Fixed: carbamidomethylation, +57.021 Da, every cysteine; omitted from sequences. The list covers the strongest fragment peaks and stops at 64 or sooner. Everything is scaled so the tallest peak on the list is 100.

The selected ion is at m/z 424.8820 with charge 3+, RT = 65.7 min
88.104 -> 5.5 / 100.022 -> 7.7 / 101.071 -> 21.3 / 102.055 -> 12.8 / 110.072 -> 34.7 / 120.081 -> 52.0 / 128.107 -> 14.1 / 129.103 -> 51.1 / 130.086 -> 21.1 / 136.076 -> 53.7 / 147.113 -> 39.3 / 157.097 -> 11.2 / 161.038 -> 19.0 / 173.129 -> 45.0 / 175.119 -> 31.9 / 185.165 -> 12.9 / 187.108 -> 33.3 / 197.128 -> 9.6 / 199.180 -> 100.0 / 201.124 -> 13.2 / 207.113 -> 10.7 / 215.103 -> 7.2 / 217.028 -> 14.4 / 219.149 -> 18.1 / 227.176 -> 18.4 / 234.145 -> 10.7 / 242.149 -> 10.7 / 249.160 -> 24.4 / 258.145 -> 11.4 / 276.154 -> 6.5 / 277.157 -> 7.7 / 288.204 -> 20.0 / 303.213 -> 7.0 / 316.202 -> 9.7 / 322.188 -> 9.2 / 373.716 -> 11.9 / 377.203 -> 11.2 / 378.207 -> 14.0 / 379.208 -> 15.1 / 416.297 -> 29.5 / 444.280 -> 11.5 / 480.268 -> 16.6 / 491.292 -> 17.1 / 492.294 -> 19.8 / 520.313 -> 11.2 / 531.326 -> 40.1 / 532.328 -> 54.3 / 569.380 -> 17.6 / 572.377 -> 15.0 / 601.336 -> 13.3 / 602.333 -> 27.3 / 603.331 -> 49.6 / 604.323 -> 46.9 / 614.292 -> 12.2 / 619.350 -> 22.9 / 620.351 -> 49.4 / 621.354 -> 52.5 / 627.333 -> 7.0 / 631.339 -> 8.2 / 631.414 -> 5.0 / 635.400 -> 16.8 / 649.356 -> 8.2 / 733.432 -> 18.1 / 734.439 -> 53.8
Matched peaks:
H immonium 110.072
F immonium 120.081
Y immonium 136.076
y1+ 175.119
y4+ 480.268
y5+ 627.333
Putative IDs:
  TMHYIFPHAR (fairly high)
Formula: C59H85N17O13S
Error: +0.6 ppm
Matched intensity: 13%
From protein: Protein piccolo (Pclo, Q9QYX7)
Location: 4415-4424
Species: Mus musculus
Measured neutral mass: 1271.624 Da

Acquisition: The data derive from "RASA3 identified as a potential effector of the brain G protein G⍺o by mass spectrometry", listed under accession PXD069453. Organism: Mus musculus. Recorded for this sample: material: whole brain lysate immunoprecipitate; treatment: anti-Gαo IP, GTPγS; dose: 100 µM nucleotide; extract: gel plug in-gel tryptic digest. Cleaved with trypsin. Acquisition details: instrument Q Exactive Plus, fragmentation HCD.